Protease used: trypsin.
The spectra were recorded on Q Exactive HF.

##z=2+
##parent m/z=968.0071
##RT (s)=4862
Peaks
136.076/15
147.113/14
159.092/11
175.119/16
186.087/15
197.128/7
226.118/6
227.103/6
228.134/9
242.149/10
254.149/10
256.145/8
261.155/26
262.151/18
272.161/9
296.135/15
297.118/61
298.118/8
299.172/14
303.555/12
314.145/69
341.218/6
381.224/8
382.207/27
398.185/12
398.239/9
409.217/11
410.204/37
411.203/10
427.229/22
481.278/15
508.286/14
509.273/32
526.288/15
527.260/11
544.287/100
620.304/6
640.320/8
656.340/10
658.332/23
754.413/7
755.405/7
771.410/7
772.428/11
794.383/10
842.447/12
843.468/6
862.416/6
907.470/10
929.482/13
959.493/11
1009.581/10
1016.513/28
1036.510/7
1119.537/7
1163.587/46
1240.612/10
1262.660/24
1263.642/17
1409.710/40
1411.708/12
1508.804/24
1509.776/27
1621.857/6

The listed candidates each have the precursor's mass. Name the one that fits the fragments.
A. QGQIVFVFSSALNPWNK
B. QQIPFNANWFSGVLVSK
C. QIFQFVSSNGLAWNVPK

A, which is QGQIVFVFSSALNPWNK. b and y ion matches: 18 for A, 1 for B and 2 for C.

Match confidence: confident, 99%
Labelled peaks: y1 (147.113), y2 (261.155), y4 (544.287), y5 (658.332), y6 (771.410), y7 (842.447), y8 (929.482), y9 (1016.513), y10 (1163.587), y11 (1262.660), y12 (1409.710), y13 (1508.804), y14 (1621.857), b2 (186.087), b3 (314.145), b4 (427.229), b5 (526.288), b7 (772.428), y4-NH3 (527.260), b3-H2O (296.135), b3-NH3 (297.118), b4-H2O (409.217), b4-NH3 (410.204), b5-H2O (508.286), b5-NH3 (509.273), b6-NH3 (656.340), b7-H2O (754.413), b7-NH3 (755.405), parent-NH3²⁺ (959.493), internal-LN (228.134), internal-QI (242.149), internal-SAL-H2O (254.149), internal-SAL (272.161), internal-GQI (299.172), internal-QIV (341.218), internal-NPW (398.185), internal-GQIV (398.239), immonium W (159.092)